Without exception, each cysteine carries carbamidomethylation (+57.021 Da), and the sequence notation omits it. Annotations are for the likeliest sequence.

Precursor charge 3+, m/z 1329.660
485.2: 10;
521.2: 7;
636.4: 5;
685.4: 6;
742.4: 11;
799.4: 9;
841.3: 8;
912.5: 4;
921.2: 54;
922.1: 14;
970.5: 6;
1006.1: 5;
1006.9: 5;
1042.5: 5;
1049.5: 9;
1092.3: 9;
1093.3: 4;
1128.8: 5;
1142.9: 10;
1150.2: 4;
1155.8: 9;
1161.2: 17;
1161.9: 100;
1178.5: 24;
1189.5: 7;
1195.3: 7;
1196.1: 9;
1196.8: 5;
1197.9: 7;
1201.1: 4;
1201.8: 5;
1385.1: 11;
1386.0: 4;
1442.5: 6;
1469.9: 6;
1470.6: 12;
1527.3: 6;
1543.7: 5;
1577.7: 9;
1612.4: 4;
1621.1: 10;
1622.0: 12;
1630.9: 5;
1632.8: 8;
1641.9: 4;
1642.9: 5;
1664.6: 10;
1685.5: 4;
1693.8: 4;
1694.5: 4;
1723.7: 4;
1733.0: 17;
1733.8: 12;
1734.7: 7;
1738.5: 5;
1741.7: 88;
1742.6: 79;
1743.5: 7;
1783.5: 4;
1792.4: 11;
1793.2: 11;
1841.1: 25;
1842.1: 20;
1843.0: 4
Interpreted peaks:
- 521.2: y_5
- 636.4: y_6
- 799.4: y_7
- 912.5: y_8
- 921.2: y_16++
- 970.5: y_17++
- 1006.1: y_18++
- 1049.5: y_9 or b_11
- 1092.3: y_20++
- 1142.9: y_21++
- 1178.5: y_22++ or y_10-H2O
- 1196.8: y_10
- 1201.8: b_13-H2O
- 1385.1: y_26++
- 1543.7: y_13
- 1577.7: y_30++
- 1621.1: y_31++
- 1630.9: y_14
- 1632.8: b_17
- 1664.6: y_32++
- 1741.7: y_34++
- 1792.4: y_35++
- 1841.1: y_16
- 1842.1: y_16 13C
Candidates, best first:
  GLSFTPGSSTNGLTNVVATGDAVPISFAEFHIYDTSGTR: 0.99
Modifications: none
Intensity explained: 44%
Bond coverage: 19 of 38
Stretches of unproven order: G1-F4, P6-G7, T10-L13, T14-V17, G20-D21, P24-I25, F27-E29, F30-H31, T35-R39

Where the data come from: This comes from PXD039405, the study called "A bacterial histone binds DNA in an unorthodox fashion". Recorded for this sample: organism: Bdellovibrio bacteriovorus; material: cells; extract: sucrose gradient top fraction (soluble cytosolic proteins); method: LTQ Orbitrap Velos, CID, 120 min stepped gradient. Digestion was done with trypsin. Peptides were fragmented with CID. Fragments were measured at unit resolution, so match them within 0.5 m/z.